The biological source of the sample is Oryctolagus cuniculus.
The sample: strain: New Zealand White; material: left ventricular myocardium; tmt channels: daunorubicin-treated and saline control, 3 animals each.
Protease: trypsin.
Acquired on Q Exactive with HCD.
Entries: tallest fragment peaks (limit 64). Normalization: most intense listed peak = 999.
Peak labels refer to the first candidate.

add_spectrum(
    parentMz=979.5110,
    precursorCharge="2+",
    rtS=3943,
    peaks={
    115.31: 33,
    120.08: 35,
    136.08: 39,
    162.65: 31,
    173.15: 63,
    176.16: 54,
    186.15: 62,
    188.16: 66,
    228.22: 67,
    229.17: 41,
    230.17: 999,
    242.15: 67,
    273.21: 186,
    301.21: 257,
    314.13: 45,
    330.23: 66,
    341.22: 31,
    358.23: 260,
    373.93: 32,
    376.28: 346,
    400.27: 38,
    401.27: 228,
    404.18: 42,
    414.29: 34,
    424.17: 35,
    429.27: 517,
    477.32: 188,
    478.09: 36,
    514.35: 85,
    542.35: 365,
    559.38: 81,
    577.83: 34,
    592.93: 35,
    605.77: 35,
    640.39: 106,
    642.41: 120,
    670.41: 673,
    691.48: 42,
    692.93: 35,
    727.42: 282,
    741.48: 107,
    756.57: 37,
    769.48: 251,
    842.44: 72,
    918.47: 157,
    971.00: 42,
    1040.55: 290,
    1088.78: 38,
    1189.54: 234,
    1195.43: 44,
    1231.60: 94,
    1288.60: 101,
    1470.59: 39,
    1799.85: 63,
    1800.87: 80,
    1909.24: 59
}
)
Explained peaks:
230.17  tag ion
670.41  b5
429.27  b3
542.35  b4
376.28  y1
1040.55  y7
727.42  y4
358.23  b2
301.21  b1
769.48  b6
1189.54  y8
401.27  a3
477.32  y2
273.21  a1
918.47  b7
642.41  a5
741.48  a6
640.39  y3
1231.60  b10
514.35  a4
842.44  y5
242.15  internal-LQ
330.23  a2
314.13  internal-PTD
971.00  precursor-NH3 2+
136.08  imm Y
341.22  internal-LQV
Best match: (tmt)-AGALQVC(mmts)PTDSYTK(tmt)
Conf.: 99%
PTMs: a TMT 6/10/11-plex tag on the N-terminus, methylthio (MMTS) blocking on C7 and a TMT 6/10/11-plex tag on K14 | Intensity explained: 81% | Backbone bonds with an ion: 12 of 13 | Protein: Talin 2 (TLN2, G1T4P7) | Location: 1929-1942 | Protein's organism: Oryctolagus cuniculus